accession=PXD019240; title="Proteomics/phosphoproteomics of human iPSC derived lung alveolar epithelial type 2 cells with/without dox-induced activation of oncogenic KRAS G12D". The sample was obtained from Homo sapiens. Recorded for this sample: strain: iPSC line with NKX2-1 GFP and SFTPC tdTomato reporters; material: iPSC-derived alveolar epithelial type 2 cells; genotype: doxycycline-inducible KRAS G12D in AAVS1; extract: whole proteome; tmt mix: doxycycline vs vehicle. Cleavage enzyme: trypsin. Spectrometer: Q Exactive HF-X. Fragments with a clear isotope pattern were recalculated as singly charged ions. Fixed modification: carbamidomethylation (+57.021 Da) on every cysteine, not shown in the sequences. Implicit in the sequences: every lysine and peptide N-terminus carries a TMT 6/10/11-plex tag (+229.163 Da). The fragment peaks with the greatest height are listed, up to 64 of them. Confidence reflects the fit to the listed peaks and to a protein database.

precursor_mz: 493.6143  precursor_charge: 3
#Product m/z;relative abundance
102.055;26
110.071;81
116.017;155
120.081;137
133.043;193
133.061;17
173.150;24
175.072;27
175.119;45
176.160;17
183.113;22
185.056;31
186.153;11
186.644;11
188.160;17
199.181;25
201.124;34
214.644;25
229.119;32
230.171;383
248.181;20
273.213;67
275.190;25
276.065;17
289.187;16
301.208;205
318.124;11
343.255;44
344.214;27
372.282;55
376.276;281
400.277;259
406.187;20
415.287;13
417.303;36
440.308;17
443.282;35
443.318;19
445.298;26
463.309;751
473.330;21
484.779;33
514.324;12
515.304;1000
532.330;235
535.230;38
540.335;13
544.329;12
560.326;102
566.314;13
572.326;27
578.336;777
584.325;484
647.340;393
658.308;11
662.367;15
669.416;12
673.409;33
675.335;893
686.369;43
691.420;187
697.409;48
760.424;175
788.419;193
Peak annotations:
immonium C(cam)	133.043
LD-CO internal	201.124
LD internal	229.119
tag ion	230.171
a1	273.213
DC internal	276.065
b1	301.208
a2	372.282
y1	376.276
b2	400.277
y2-H2O	445.298
y2	463.309
b3	515.304
y3-H2O	560.326
y3	578.336
a4	647.340
y4-H2O	673.409
b4	675.335
y4	691.420
a5	760.424
b5	788.419
Proposed sequence: AVDCLLDSK (confidence 0.99)
PTMs: only the fixed ones
Elemental formula: C58[13C]8H113N13[15N]2O20S
Mass error: -0.4 ppm
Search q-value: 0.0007
From protein: Translocation protein SEC62 (SEC62, Q99442)
Location: 52-60
Stretches of unproven order: none